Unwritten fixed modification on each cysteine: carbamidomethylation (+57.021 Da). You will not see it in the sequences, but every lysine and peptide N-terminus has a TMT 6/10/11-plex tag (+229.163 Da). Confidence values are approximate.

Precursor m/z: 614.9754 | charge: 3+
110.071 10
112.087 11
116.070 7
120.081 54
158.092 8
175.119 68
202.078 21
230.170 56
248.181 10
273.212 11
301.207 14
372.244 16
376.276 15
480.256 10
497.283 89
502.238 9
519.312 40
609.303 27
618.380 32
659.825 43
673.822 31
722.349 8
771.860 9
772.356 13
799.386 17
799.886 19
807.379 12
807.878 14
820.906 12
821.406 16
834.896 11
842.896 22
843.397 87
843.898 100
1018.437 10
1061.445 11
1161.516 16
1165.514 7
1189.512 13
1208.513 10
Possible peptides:
1. AAFVFGQMNEPPGAR + a sodium ion in place of a proton (+21.982 Da) (site open) 0.40
Matched peaks:
110.071 10 none
112.087 11 R-NH3 immonium
116.070 7 none
120.081 54 F immonium
158.092 8 y_1-NH3
175.119 68 y_1
202.078 21 none
230.170 56 cleaved tag
248.181 10 none
273.212 11 a_1
301.207 14 b_1
372.244 16 b_2
376.276 15 none
480.256 10 y_5-NH3
497.283 89 y_5
502.238 9 none
519.312 40 b_3
609.303 27 parent-NH3+++
618.380 32 b_4
659.825 43 none
673.822 31 none
722.349 8 none
771.860 9 y_14++
772.356 13 y_14++ M+1
799.386 17 none
799.886 19 none
807.379 12 none
807.878 14 none
820.906 12 none
821.406 16 none
834.896 11 none
842.896 22 none
843.397 87 none
843.898 100 none
1018.437 10 none
1061.445 11 y_10-NH3
1161.516 16 none
1165.514 7 none
1189.512 13 none
1208.513 10 y_11-NH3

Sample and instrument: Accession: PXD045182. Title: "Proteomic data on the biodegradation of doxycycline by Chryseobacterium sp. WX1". Derived from Chryseobacterium sp. P567. Conditions of this sample: strain: WX1; material: cells; time: 24 h; medium: doxycycline degradation medium. Protease for the digest: trypsin. Acquisition: HCD on Orbitrap Exploris 480.